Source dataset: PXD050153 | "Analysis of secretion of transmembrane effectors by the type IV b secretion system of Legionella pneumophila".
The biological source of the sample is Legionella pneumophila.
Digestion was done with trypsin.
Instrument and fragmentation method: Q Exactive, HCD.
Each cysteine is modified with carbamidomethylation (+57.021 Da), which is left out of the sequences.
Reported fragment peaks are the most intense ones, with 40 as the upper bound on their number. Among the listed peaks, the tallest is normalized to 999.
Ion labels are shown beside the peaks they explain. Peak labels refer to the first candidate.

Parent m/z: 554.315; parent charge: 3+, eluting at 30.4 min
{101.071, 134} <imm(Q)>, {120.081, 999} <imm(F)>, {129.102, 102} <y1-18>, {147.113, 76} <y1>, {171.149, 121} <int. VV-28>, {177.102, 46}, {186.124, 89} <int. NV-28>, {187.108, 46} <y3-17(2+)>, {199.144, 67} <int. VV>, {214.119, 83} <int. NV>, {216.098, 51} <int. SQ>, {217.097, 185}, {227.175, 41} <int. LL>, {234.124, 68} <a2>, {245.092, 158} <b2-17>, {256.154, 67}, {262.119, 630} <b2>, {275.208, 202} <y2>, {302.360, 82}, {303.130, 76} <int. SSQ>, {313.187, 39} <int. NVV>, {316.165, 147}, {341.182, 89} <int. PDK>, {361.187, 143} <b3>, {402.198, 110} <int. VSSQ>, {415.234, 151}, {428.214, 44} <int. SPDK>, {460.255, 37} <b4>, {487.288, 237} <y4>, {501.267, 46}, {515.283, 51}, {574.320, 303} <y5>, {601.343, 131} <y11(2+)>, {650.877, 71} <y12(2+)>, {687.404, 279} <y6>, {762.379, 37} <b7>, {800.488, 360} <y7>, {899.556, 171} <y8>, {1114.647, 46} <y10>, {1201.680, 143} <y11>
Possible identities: {"FNVVSSQVLLSPDKK": "very strong"}
Modifications: none
Matched intensity: 87%